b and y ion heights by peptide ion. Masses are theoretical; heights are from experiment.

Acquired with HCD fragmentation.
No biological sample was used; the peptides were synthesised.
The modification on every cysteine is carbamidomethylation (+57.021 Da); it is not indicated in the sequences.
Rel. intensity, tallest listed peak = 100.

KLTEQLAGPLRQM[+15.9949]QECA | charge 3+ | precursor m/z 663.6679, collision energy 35
250.086 = 100 <y2>
600.335 = 44 <b5>
713.419 = 41 <b6>
870.459 = 32 <b15^2+>
741.909 = 24 <b13^2+>
841.478 = 22 <b8>
805.938 = 19 <b14^2+>
668.391 = 18 <b12^2+>
784.456 = 17 <b7>
242.186 = 13 <b2>
604.362 = 12 <b11^2+>
300.671 = 8 <b5^2+>
343.234 = 6 <b3>
357.213 = 6 <b6^2+>
379.128 = 4 <y3>
392.732 = 4 <b7^2+>
421.243 = 2 <b8^2+>
574.763 = 2 <y9^2+>
938.382 = 2 <y7>
1051.615 = 2 <b10>
1148.519 = 2 <y9>

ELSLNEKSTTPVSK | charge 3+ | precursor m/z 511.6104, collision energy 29
645.849 = 100 <y12^2+>
545.791 = 63 <y10^2+>
430.266 = 45 <y4>
602.333 = 30 <y11^2+>
234.145 = 25 <y2>
719.393 = 23 <y7>
215.637 = 13 <y4^2+>
531.314 = 10 <y5>
632.361 = 8 <y6>
847.488 = 8 <y8>
147.113 = 7 <y1>
424.248 = 6 <y8^2+>
702.391 = 6 <y13^2+>
243.134 = 5 <b2>
488.769 = 5 <y9^2+>
333.213 = 3 <y3>
976.531 = 3 <y9>
1090.574 = 3 <y10>
266.160 = 2 <y5^2+>

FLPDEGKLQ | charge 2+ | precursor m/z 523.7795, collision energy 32
393.703 = 100 <y7^2+>
786.399 = 47 <y7>
689.346 = 34 <y6>
394.203 = 27 <b7^2+>
574.320 = 19 <y5>
787.398 = 14 <b7>
445.277 = 10 <y4>
147.076 = 9 <y1>
261.160 = 9 <b2>
260.160 = 4 <y2>
388.255 = 3 <y3>

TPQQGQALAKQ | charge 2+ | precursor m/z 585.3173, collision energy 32
534.793 = 100 <y10^2+>
275.171 = 84 <y2>
147.076 = 61 <y1>
715.410 = 47 <y7>
346.208 = 45 <y3>
711.342 = 38 <b7>
824.426 = 36 <b8>
843.468 = 33 <y8>
895.463 = 27 <b9>
199.108 = 26 <b2>
971.527 = 25 <y9>
455.225 = 24 <b4>
530.330 = 22 <y5>
459.293 = 18 <y4>
512.246 = 10 <b5>
640.305 = 10 <b6>
486.267 = 9 <y9^2+>
327.166 = 8 <b3>
1023.558 = 8 <b10>
1068.580 = 6 <y10>

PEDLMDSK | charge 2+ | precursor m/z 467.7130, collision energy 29
234.145 = 100 <y2>
708.323 = 64 <y6>
837.366 = 64 <y7>
342.130 = 44 <b3>
227.103 = 30 <b2>
701.281 = 25 <b6>
349.172 = 21 <y3>
593.296 = 21 <y5>
480.212 = 19 <y4>
455.214 = 18 <b4>
147.113 = 15 <y1>
586.254 = 6 <b5>

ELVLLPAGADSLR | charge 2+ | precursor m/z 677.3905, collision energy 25
786.410 = 100 <y8>
455.286 = 22 <b4>
342.202 = 16 <b3>
899.495 = 15 <y9>
568.370 = 13 <b5>
243.134 = 12 <b2>
1012.579 = 12 <y10>
393.709 = 6 <y8^2+>
450.251 = 3 <y9^2+>
1111.647 = 3 <y11>
618.321 = 2 <y6>
689.358 = 2 <y7>
375.235 = 1 <y3>

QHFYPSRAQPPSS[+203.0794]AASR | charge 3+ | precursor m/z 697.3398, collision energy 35
912.947 = 100 <y15^2+>
757.882 = 53 <y13^2+>
839.413 = 45 <y14^2+>
975.474 = 14 <y8>
266.125 = 10 <b2>
413.193 = 9 <b3>
175.119 = 8 <y1>
878.421 = 7 <y7>
488.241 = 3 <y8^2+>
709.355 = 3 <y12^2+>
879.416 = 2 <b14^2+>
1174.570 = 2 <y10>
694.337 = 1 <y5>
1103.533 = 1 <y9>

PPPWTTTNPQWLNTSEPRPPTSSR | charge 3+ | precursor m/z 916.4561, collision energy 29
1277.128 = 100 <y22^2+>
926.969 = 84 <y16^2+>
1135.562 = 53 <y20^2+>
449.249 = 47 <y8^2+>
983.990 = 25 <y17^2+>
1034.514 = 25 <y18^2+>
195.113 = 22 <b2>
878.442 = 22 <y15^2+>
1085.038 = 22 <y19^2+>
1228.601 = 22 <y21^2+>
644.336 = 12 <y6>
897.490 = 12 <y8>
1325.654 = 12 <y23^2+>
175.119 = 9 <y1>
814.413 = 9 <y14^2+>
895.431 = 9 <b8>
478.245 = 6 <b4>
607.810 = 6 <y11^2+>
664.831 = 6 <y12^2+>
721.373 = 6 <y13^2+>
579.293 = 3 <b5>
1113.565 = 3 <y10>

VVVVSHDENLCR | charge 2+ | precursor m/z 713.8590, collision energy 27
614.791 = 100 <y10^2+>
1030.437 = 79 <y8>
199.144 = 67 <b2>
298.213 = 57 <b3>
565.256 = 42 <y9^2+>
1129.505 = 39 <y9>
515.722 = 37 <y8^2+>
943.405 = 37 <y7>
806.346 = 26 <y6>
664.325 = 25 <y11^2+>
175.119 = 23 <y1>
691.319 = 23 <y5>
1228.574 = 18 <y10>
472.206 = 17 <y7^2+>
397.281 = 16 <b4>

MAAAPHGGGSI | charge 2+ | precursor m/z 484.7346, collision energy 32
624.310 = 100 <y7>
766.384 = 54 <y9>
203.085 = 51 <b2>
837.421 = 49 <y10>
527.257 = 31 <y6>
274.122 = 28 <b3>
695.347 = 25 <y8>
132.102 = 9 <y1>
390.198 = 5 <y5>
219.134 = 4 <y2>
110.071 = 3 <immonium H>
636.292 = 3 <b7>
750.335 = 3 <b9>
579.271 = 2 <b6>
345.159 = 1 <b4>
383.696 = 1 <y9^2+>

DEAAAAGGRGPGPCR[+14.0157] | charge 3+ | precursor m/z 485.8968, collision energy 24
606.307 = 100 <y13^2+>
535.270 = 81 <y11^2+>
570.788 = 71 <y12^2+>
499.751 = 58 <y10^2+>
245.077 = 38 <b2>
464.233 = 36 <y9^2+>
316.114 = 26 <b3>
387.151 = 11 <b4>
458.188 = 5 <b5>
435.722 = 4 <y8^2+>
529.225 = 2 <b6>
657.314 = 1 <y6>